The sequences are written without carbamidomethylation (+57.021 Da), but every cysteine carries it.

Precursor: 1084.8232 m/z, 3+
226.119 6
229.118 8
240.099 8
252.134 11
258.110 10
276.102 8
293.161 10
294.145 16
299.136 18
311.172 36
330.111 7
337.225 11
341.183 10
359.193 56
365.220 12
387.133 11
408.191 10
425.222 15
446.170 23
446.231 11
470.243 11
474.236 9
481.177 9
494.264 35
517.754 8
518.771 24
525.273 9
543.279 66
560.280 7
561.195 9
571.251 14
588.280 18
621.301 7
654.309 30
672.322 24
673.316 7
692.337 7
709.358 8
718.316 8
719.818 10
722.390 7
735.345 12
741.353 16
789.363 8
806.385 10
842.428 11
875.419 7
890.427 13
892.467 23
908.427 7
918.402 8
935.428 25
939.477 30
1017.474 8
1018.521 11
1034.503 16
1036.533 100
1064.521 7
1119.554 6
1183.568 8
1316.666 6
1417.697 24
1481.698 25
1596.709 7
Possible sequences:
- NPVNYFAEVEQM[Oxidation]AFDPSNM[Oxidation]PPGIEPSPDK (confidence 99%)
PTMs: oxidation on M12 and oxidation on M19; Elemental formula: C143H210N34O49S2; Explained intensity: 82%; Bond coverage: 14 of 28; Organism: Felis catus; Measured neutral mass: 3251.448 Da; Order not shown by the fragments: N1-V3, N4-Y5, E10-D15, P16-N18, G22-I23, P25-S26, P27-K29
Matched peaks: {"y3": 359.193, "y5": 543.279, "y6": 672.322, "y8": 842.428, "y9": 939.477, "y9(2+)": 470.243, "y10": 1036.533, "y10(2+)": 518.771, "y11": 1183.568, "y14": 1481.698, "y14(2+)": 741.353, "b3": 311.172, "b5": 588.280, "b6": 735.345, "b7": 806.385, "b8": 935.428, "b9": 1034.503, "y3-18": 341.183, "y5-18": 525.273, "y6-18": 654.309, "y10-18": 1018.521, "y14-64": 1417.697, "y14-64(2+)": 709.358, "b3-18": 293.161, "b3-17": 294.145, "b4-17": 408.191, "b5-17": 571.251, "b6-17": 718.316, "b7-17": 789.363, "b8-17": 918.402, "b9-17": 1017.474, "a5": 560.280, "internal EV": 229.118, "internal EQ-18": 240.099, "internal PPG": 252.134, "internal EQ": 258.110, "internal QM[Oxidation]": 276.102, "internal PSN": 299.136, "internal PPGI": 365.220, "internal PSNM[Oxidation]": 446.170, "internal PVNY": 474.236, "internal M[Oxidation]AFD": 481.177, "internal PPGIE": 494.264, "internal PVNYF": 621.301}

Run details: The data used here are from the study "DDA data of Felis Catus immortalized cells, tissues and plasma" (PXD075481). The sample is from Felis catus. Proteins were digested with trypsin. Instrument and fragmentation method: Q Exactive HF, HCD.